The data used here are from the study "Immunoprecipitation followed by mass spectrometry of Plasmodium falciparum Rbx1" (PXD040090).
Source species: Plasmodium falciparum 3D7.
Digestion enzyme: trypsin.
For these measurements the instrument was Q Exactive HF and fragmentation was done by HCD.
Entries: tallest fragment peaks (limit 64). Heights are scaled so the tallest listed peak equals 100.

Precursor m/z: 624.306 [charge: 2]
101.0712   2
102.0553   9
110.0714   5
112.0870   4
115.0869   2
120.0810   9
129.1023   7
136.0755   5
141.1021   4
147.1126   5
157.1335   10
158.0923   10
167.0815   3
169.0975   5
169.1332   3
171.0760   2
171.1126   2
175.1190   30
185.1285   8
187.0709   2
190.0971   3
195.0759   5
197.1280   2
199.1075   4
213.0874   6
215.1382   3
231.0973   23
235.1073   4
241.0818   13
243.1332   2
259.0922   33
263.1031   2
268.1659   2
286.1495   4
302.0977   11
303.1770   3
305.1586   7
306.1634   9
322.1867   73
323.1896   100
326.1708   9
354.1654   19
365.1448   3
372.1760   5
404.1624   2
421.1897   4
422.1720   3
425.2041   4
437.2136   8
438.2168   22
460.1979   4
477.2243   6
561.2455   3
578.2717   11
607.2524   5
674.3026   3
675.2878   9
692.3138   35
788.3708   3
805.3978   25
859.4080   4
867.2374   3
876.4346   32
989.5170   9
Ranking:
* EEIALNTC(pam)QR (90%)
Mods: propionamide on C8
Theoretical neutral mass: 1246.5976 Da
Bonds covered: 8 of 9
Source protein: Vesicle-fusing ATPase (PF3D7_0303000, O77313)
Protein positions: 60-69
Taxon: Plasmodium falciparum
Measured neutral mass: 1246.597 Da
Stretches of unproven order: none
Fragment matches:
- y5, 692.3138
- b2, 259.0922
- y7, 876.4346
- y1, 175.1190
- y6, 805.3978
- a2, 231.0973
- b3-H2O, 354.1654
- b2-H2O, 241.0818
- y4, 578.2717
- y1-NH3, 158.0923
- int(IA-CO), 157.1335
- y8, 989.5170
- y5-NH3, 675.2878
- a1, 102.0553
- int(IA), 185.1285
- y3, 477.2243
- b3, 372.1760
- y2-NH3, 286.1495
- y3-NH3, 460.1979
- b4-H2O, 425.2041
- y7-NH3, 859.4080
- immonium R-NH3, 112.0870
- y6-NH3, 788.3708
- y5-H2O, 674.3026
- int(EI-CO), 215.1382
- y2, 303.1770
- y4-NH3, 561.2455
- int(EI), 243.1332
- int(TC(pam)Q), 404.1624
- immonium Q, 101.0712